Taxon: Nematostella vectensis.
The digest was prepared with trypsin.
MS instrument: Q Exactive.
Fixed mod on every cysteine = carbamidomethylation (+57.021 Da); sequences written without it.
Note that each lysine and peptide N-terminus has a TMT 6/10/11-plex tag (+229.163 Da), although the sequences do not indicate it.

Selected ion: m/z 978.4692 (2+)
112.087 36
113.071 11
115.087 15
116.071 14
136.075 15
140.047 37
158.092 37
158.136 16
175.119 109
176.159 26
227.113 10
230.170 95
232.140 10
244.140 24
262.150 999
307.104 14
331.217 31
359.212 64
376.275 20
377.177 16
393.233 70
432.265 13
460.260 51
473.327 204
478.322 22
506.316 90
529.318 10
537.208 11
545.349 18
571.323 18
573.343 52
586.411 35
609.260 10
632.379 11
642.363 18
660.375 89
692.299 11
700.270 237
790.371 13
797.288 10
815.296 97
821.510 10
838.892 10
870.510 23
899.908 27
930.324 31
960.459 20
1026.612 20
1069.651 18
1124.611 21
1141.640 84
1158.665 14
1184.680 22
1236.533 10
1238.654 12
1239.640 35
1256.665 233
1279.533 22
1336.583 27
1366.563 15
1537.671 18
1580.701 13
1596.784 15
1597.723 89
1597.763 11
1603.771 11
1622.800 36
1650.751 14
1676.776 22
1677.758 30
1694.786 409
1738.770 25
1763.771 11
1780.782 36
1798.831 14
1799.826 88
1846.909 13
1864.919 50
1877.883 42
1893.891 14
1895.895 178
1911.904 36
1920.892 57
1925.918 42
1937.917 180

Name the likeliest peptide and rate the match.
ETLSPIRDDYCDSR (0.99)

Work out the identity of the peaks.
175.12 [y_1 +R], 262.15 [y_2 +S], 377.18 [y_3 +D], 537.21 [y_4 +C], 700.27 [y_5 +Y], 815.30 [y_6 +D], 930.32 [y_7 +D], 692.30 [y_11 2+], 1597.72 [y_13 +TL], 359.21 [b_1 +E], 460.26 [b_2 +T], 573.34 [b_3 +L], 660.38 [b_4 +S], 870.51 [b_6 +PI], 1026.61 [b_7 +R], 1141.64 [b_8 +D], 571.32 [b_8 2+], 1256.67 [b_9 +D], 1694.79 [b_12 +YCD], 158.09 [y_1-NH3], 244.14 [y_2-H2O], 797.29 [y_6-H2O], 1279.53 [y_10-NH3], 1366.56 [y_11-NH3], 1580.70 [y_13-NH3], 642.36 [b_4-H2O], 1124.61 [b_8-NH3], 1238.65 [b_9-H2O], 1239.64 [b_9-NH3], 1676.78 [b_12-H2O], 1677.76 [b_12-NH3], 838.89 [b_12-H2O 2+], 331.22 [a_1], 432.27 [a_2], 545.35 [a_3], 632.38 [a_4], 112.09 [Imm-R-NH3], 136.08 [Imm-Y], 230.17 [tag ion]

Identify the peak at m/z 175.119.
Assignment for m/z 175.119: y_1, i.e. the last residue (R), charge 1+.

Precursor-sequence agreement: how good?
We calculate m/z 978.4701, so the error is -1.0 ppm.